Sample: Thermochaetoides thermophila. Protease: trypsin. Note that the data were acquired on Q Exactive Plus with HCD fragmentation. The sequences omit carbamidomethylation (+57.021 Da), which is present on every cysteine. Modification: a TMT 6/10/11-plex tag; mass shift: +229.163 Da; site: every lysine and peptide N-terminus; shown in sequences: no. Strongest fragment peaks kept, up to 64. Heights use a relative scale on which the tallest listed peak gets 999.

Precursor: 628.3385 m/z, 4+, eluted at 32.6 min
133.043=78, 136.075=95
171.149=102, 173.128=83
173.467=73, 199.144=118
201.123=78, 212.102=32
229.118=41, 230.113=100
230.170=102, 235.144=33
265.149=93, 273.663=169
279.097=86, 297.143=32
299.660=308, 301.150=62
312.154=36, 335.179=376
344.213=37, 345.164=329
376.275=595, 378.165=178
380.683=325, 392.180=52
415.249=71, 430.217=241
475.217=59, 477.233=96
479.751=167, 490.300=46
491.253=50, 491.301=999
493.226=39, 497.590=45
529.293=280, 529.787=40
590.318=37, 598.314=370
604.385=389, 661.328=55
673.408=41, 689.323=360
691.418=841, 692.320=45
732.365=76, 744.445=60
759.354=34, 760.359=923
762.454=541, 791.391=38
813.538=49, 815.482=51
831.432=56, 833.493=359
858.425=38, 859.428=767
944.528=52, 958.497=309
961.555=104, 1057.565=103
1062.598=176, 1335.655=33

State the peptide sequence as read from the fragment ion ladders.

Precursor: m/z 628.3385; charge: 4+; neutral mass: 2509.325 Da.

y series | from C-terminus | start H2O + H+ (19.018):
y1 376.275: +357.257 = K(+229.16)
y2 491.301: +115.026 = D
y3 604.385: +113.084 = L/I
y4 691.418: +87.033 = S
y5 762.454: +71.036 = A
y6 833.493: +71.039 = A
y7 961.555: +128.062 = Q
y8 1062.598: +101.043 = T
Gap between the last y ion and the whole peptide (MH+): 1447.73 = an unassigned stretch

Start at 1.007 (a proton) and follow the b series from the N-terminus:
b1 344.213: +343.206 = N with the terminal +229.16
b2 415.249: +71.036 = A
b3 529.293: +114.044 = N
b4 689.323: +160.030 = C(+57.02)
b5 760.359: +71.036 = A
b6 859.428: +99.069 = V
b7 958.497: +99.069 = V
b8 1057.565: +99.068 = V
b10 1335.655: +278.090 = maybe D + Y, or F + M, or M + M(+15.99); order not shown

Between the cleavages of b 1335.655 and y 1062.598, by the precursor mass: 113.09 = L/I

Partial sequence: NANCAVVV<278.090>LTQAASLDK. Each L may be isoleucine.

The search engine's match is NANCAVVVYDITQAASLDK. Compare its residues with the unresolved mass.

278.090: YD, 278.090 by calculation
The peptide's calculated mass is 2509.325 Da.

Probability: 99%
Fragment matches: y1 = 376.275; y2 = 491.301; y3 = 604.385; y4 = 691.418; y5 = 762.454; y6 = 833.493; y7 = 961.555; y8 = 1062.598; b1 = 344.213; b2 = 415.249; b3 = 529.293; b4 = 689.323; b5 = 760.359; b6 = 859.428; b7 = 958.497; b8 = 1057.565; b10 = 1335.655; y4-H2O = 673.408; y5-H2O = 744.445; y6-H2O = 815.482; y7-NH3 = 944.528; a4 = 661.328; a5 = 732.365; a6 = 831.432; int(VV-CO) = 171.149; int(SL-CO) = 173.128; int(VV) = 199.144; int(SL) = 201.123; int(TQ-H2O) = 212.102; int(DI) = 229.118; int(TQ) = 230.113; int(YD) = 279.097; int(TQA) = 301.150; int(VYD) = 378.165; int(YDI) = 392.180; int(VVYD) = 477.233; int(VYDI) = 491.253; int(YDIT) = 493.226; immonium C(cam) = 133.043; immonium Y = 136.075; tag ion = 230.170